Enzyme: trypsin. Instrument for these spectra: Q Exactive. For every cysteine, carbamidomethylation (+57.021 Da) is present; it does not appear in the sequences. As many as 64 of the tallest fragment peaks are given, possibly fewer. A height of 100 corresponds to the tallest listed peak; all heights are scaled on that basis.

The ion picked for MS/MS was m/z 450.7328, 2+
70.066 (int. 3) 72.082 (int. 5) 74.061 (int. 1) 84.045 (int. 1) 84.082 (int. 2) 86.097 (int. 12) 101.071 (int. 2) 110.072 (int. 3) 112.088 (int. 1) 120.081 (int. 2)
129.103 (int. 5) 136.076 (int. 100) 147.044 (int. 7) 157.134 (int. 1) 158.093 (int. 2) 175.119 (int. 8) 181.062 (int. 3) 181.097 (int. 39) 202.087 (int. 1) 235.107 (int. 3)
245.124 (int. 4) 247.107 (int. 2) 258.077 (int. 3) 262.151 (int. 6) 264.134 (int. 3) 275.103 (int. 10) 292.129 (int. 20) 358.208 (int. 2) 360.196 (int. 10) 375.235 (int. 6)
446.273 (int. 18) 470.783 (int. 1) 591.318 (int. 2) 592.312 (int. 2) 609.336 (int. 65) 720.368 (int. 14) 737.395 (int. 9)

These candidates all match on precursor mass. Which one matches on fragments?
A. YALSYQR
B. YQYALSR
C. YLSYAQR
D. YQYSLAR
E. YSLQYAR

Answer: B (YQYALSR).

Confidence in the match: 99%
Ions assigned: 84.045 immonium Q-17, 86.097 immonium L/I, 101.071 immonium Q, 112.088 immonium R-17, 136.076 immonium Y, 158.093 y(1)-17, 175.119 y(1), 235.107 int. YA, 245.124 y(2)-17, 262.151 y(2), 264.134 a(2), 275.103 b(2)-17, 292.129 b(2), 358.208 y(3)-17, 360.196 y(6)-18(2+), 375.235 y(3), 446.273 y(4), 592.312 y(5)-17, 609.336 y(5), 720.368 y(6)-17, 737.395 y(6)